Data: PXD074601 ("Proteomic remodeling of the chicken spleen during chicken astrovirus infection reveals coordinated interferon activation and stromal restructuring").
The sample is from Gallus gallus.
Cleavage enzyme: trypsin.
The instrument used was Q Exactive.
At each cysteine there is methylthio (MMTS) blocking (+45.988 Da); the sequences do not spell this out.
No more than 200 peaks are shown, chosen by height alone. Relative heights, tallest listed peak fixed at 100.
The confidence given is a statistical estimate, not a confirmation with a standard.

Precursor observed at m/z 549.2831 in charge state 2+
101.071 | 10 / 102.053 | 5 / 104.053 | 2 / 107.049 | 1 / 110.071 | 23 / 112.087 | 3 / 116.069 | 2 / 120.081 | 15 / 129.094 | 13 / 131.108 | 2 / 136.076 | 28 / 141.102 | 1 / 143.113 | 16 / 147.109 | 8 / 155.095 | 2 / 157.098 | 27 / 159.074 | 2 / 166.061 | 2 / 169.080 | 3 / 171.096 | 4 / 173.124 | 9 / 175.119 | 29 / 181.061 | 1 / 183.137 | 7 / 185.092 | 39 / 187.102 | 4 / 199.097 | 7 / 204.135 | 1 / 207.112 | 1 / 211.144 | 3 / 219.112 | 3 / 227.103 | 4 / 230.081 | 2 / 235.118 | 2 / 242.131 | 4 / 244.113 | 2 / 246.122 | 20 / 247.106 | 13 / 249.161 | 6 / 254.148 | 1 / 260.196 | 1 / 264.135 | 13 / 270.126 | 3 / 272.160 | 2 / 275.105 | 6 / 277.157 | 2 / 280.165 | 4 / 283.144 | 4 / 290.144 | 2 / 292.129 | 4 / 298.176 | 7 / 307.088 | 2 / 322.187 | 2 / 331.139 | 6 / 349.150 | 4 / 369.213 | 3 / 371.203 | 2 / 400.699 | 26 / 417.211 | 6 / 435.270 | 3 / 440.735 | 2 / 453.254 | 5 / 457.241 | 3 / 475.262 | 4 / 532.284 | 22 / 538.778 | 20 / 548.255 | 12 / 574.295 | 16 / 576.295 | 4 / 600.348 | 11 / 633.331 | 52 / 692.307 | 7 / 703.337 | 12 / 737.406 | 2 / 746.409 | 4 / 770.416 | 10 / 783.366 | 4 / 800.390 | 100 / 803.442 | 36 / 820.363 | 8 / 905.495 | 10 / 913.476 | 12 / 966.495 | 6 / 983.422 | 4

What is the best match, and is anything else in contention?
SPLPEGNVER - high

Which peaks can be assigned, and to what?
ion	m/z
immonium R-NH3	112.087
a2	157.098
y1	175.119
b2	185.092
b3-H2O	280.165
b3	298.176
y7^2+	400.699
y8^2+	457.241
y5	574.295
y6	703.337
y7-NH3	783.366
y7	800.390
y8	913.476
Likely interfering peptide: QYGITGSNVR (2+), giving b2 292.129, b3 349.150, y4 475.262, y5 532.284, y6 633.331, y8 803.442, y9 966.495